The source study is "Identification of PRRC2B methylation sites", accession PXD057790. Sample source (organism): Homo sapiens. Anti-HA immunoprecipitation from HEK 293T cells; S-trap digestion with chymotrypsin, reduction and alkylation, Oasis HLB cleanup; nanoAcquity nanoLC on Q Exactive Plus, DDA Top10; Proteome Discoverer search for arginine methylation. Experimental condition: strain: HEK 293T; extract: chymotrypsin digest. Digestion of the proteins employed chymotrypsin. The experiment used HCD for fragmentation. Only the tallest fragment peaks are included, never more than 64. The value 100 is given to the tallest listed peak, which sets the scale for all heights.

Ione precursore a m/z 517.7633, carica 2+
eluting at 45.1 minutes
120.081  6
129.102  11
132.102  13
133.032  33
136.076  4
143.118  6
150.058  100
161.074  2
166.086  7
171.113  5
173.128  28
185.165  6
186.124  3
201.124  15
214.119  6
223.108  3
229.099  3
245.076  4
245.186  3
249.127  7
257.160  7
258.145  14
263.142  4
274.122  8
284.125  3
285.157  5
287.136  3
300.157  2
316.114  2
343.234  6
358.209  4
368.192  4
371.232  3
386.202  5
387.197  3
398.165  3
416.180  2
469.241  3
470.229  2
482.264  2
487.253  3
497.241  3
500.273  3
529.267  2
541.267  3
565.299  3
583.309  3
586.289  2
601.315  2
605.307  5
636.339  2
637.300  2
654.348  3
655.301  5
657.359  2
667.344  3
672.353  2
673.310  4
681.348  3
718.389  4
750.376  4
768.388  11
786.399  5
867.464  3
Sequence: SLGLETAGGVM, 50%; SLGIETAGGVM, 50%
The I/L forms fit the peaks equally well.
Observed mass: 1033.512 Da
Fragment ions for the first candidate: 143.118 (int(LG-CO)); 150.058 (y1+); 171.113 (int(LG)); 173.128 (a2+); 201.124 (b2+); 214.119 (int(GGV)); 249.127 (y2+); 258.145 (b3+); 285.157 (int(AGGV)); 287.136 (int(TAGG)); 300.157 (int(GLE)); 343.234 (a4+); 371.232 (b4+); 482.264 (b5-H2O+); 500.273 (b5+); 583.309 (b6-H2O+); 601.315 (b6+); 654.348 (b7-H2O+); 672.353 (b7+); 768.388 (b9-H2O+); 786.399 (b9+); 867.464 (b10-H2O+)